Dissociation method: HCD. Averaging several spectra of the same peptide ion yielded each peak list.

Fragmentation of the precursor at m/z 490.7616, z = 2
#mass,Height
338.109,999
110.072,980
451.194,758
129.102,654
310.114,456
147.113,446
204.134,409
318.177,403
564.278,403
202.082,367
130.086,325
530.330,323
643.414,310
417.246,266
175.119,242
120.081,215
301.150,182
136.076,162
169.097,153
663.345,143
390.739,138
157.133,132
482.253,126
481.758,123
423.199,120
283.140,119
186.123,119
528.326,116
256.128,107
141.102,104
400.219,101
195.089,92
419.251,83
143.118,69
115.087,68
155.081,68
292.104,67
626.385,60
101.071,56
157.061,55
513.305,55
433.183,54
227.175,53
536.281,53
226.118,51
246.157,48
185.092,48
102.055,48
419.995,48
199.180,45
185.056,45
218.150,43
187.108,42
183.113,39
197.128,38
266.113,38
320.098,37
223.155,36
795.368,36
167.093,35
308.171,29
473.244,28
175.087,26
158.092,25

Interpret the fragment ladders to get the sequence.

Since the precursor at m/z 490.7616 has charge 2+, its neutral mass is 979.509 Da.

y ions, from the C-terminus, starting at water plus a proton (19.018):
y1 147.113: +128.095 = K
y2 204.134: +57.021 = G
y3 318.177: +114.043 = N
y4 417.246: +99.069 = V
y5 530.330: +113.084 = L/I
y6 643.414: +113.084 = L/I
From the last y ion to the whole peptide (MH+): 337.10 = residues left unassigned

b series, N-terminal residue first, counted from a proton (1.007):
b? 338.109: +337.102 = residues left unassigned
b? 451.194: +113.085 = L/I
b? 564.278: +113.084 = L/I
b? 663.345: +99.067 = V
Whole peptide (MH+, less water) minus the last b ion: 299.16 = perhaps L/I + W (order unknown)

That gives <gap 337.102>LLVNGK; these steps do not settle the rest. Each L may be isoleucine.

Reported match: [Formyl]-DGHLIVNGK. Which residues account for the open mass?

Gap 337.102 -> [Formyl]-DGH (337.102)
Calculated mass 979.509 Da; observed 979.509 Da.

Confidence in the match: high, 99%
Annotation: 110.072 imm H; 129.102 y1-18; 130.086 y1-17; 147.113 y1; 167.093 GH-28 internal; 186.123 y2-18; 187.108 y2-17; 195.089 GH internal; 199.180 LI-28 internal; 204.134 y2; 227.175 LI internal; 301.150 y3-17; 308.171 GHL internal; 310.114 a3; 318.177 y3; 320.098 b3-18; 338.109 b3; 390.739 y7(2+); 400.219 y4-17; 417.246 y4; 419.251 y8(2+); 423.199 a4; 433.183 b4-18; 451.194 b4; 481.758 precursor-18(2+); 482.253 precursor-17(2+); 513.305 y5-17; 530.330 y5; 536.281 a5; 564.278 b5; 626.385 y6-17; 643.414 y6; 663.345 b6